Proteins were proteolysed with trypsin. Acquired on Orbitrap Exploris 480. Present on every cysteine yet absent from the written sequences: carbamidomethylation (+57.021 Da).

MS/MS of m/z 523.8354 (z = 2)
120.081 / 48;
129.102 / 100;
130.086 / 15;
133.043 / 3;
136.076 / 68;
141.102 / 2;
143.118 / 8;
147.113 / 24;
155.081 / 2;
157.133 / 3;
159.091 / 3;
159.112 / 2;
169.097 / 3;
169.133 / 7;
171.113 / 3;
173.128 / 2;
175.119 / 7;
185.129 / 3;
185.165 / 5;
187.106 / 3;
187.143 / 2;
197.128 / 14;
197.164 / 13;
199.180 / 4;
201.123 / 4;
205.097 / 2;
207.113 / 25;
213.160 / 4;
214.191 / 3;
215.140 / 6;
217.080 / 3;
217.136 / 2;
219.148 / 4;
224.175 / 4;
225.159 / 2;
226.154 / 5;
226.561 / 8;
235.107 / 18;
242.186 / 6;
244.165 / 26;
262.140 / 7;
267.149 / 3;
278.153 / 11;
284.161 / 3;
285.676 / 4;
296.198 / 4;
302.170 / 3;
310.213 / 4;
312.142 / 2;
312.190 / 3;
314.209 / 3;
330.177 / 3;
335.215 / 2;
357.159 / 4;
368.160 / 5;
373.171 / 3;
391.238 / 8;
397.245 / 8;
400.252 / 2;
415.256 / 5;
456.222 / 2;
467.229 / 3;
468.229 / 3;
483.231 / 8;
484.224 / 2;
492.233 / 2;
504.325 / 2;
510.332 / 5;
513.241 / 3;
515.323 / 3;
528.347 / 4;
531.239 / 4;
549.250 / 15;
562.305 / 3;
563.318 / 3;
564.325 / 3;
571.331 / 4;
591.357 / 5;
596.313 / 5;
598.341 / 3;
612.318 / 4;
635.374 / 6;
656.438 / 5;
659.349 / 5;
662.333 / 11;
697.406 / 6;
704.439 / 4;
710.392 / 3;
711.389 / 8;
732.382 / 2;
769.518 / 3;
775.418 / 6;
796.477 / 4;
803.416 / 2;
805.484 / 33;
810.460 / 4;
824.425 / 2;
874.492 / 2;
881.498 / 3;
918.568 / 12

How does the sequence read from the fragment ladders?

Precursor m/z 523.8354, charge 2+, neutral mass 1045.656 Da.

y series read C-terminus first; origin at water plus a proton (19.018):
y1 147.113: +128.095 = K
y2 278.153: +131.040 = M
y3 391.238: +113.085 = L/I
y4 504.325: +113.087 = L/I
y5 591.357: +87.032 = S
y6 704.439: +113.082 = L/I
y7 805.484: +101.045 = T
y8 918.568: +113.084 = L/I
MH+ minus the last y ion: 128.10 = K

b ions read from the N-terminal end; the starting point is a proton (1.007):
b2 242.186: +241.179 = a gap that fits K + L/I (order open)
b? 656.438: +414.252 = a gap, left open
b? 769.518: +113.080 = L/I
The gap from the last b ion to the whole peptide (MH+, less water) is 259.13, which corresponds to a gap that fits K + M (order open)

Peptide matched to the spectrum: KITLSILMK, computed mass 1045.657 Da. The masses do not tell L from I, so that choice is not read from the ladders.

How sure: 99%
Interpreted peaks:
147.113 y1
278.153 y2
391.238 y3
504.325 y4
591.357 y5
704.439 y6
805.484 y7
918.568 y8
242.186 b2
656.438 b6
769.518 b7
129.102 y1-H2O
130.086 y1-NH3
224.175 b2-H2O
225.159 b2-NH3
214.191 a2
515.323 precursor-NH3²⁺
Probably co-isolated: IKCPVVVLIGTEDK, 3+, precursor 524.30. Ions: y2 262.140, y4 492.233, y5 549.250, b5 598.341, y6 662.333, b6 697.406, y7 775.418, b7 796.477, y8 874.492